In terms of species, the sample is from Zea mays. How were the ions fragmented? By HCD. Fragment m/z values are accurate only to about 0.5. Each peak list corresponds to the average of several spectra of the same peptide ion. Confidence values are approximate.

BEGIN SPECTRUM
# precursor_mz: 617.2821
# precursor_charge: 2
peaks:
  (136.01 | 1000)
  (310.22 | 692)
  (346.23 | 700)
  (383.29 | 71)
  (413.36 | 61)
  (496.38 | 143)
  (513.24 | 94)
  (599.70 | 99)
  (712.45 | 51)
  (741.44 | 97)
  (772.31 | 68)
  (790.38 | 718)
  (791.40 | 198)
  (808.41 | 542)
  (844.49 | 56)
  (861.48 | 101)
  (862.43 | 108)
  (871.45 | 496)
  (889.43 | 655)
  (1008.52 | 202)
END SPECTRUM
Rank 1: QPHMDESVYK
Match probability: 99%
Mods: none
Chemical formula: C53H80N14O18S
Matched intensity: 62%
Stretches of unproven order: Q1-P2, M4-E6, Y9-K10
Identified fragments: {"136.01": "Y immonium", "310.22": "y(2)", "346.23": "b(3)-NH3", "413.36": "b(7)++", "496.38": "y(4)", "808.41": "b(7)-NH3", "871.45": "y(7)", "1008.52": "y(8)"}